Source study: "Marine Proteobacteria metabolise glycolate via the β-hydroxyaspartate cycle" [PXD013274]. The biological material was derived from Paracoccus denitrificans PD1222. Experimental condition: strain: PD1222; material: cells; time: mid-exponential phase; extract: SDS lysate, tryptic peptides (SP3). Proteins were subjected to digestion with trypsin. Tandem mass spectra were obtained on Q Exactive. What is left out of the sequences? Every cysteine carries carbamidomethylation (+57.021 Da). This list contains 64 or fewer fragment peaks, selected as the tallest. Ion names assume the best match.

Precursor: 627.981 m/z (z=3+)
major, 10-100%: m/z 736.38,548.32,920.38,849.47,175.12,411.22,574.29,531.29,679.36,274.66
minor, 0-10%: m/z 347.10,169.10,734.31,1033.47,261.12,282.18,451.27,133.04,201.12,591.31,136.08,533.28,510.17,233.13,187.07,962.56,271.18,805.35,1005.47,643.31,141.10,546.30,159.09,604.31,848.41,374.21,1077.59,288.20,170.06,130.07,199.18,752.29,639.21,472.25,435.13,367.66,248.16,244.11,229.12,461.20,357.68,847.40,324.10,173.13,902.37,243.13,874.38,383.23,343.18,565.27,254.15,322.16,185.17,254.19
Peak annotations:
| m/z | ion |
|---|---|
| 175.12 | y_1 |
| 288.20 | y_2 |
| 451.27 | y_3 |
| 548.32 | y_4 |
| 274.66 | y_4 2+ |
| 679.36 | y_5 |
| 736.38 | y_6 |
| 849.47 | y_7 |
| 169.10 | b_2 |
| 282.18 | b_3 |
| 411.22 | b_4 |
| 574.29 | b_5 |
| 734.31 | b_6 |
| 805.35 | b_7 |
| 920.38 | b_8 |
| 1033.47 | b_9 |
| 271.18 | y_2-NH3 |
| 531.29 | y_4-NH3 |
| 848.41 | y_14-H2O 2+ |
| 902.37 | b_8-H2O |
| 141.10 | a_2 |
| 254.19 | a_3 |
| 383.23 | a_4 |
| 546.30 | a_5 |
| 1005.47 | a_9 |
| 187.07 | internal AD |
| 201.12 | internal DL-CO |
| 229.12 | internal DL |
| 233.13 | internal PY-CO |
| 243.13 | internal IE |
| 261.12 | internal PY |
| 324.10 | internal YC |
| 347.10 | internal CAD |
| 374.21 | internal PYI |
| 510.17 | internal YCAD |
| 133.04 | immonium C(cam) |
| 136.08 | immonium Y |
Assignment: PAIEYCADLLGMPYIR (confidence 99%)
Modifications: only the fixed ones | Formula: C85H132N20O24S2 | Calculated mass: 1880.9165 Da | Explained intensity: 85% | Bond coverage: 14 of 15 | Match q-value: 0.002